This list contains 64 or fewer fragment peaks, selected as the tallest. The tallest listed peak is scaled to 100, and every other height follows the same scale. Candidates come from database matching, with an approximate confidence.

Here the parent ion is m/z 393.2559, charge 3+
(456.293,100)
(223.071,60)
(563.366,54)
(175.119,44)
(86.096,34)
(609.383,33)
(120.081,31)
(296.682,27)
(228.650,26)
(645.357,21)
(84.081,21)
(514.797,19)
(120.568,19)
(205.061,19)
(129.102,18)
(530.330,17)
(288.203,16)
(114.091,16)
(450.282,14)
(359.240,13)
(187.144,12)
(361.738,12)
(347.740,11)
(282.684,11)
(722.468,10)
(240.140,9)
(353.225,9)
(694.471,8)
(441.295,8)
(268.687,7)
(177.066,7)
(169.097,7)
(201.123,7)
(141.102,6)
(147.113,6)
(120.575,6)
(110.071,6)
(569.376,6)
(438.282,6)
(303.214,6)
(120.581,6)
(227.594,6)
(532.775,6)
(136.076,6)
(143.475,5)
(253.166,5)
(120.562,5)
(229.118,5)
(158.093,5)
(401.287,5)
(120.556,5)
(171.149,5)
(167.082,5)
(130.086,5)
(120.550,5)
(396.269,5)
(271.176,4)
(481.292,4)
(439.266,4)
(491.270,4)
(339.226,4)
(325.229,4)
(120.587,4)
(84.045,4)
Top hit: IRGPK(cam)LPALR
Conf.: 50%
Lower-ranked matches: (cam)-IRGPKLPALR (prob. 20%)
Neutral mass: 1176.746 Da
Assigned peaks, taking the likeliest candidate:
- imm. L/I, 86.10
- y1-NH3+, 158.09
- y1+, 175.12
- y4++, 228.65
- b2-NH3+, 253.17
- y2-NH3+, 271.18
- y2+, 288.20
- b5-NH3++, 296.68
- b6-NH3++, 353.23
- y3+, 359.24
- b6++, 361.74
- y4-H2O+, 438.28
- y4-NH3+, 439.27
- y4+, 456.29
- y5+, 569.38
- b5+, 609.38
- a6+, 694.47
- b6+, 722.47

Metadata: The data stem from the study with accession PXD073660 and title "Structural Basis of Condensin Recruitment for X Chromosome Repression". The origin of the sample is Caenorhabditis elegans. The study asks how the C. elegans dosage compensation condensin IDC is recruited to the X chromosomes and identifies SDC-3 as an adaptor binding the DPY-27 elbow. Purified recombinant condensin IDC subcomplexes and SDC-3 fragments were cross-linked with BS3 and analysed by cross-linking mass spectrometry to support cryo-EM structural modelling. Sample details: treatment: BS3 cross-linking; dose: 0.5 mM BS3; extract: in-gel trypsin digest of cross-linked bands. Peptides were generated by digestion with trypsin. Measured on Orbitrap Ascend.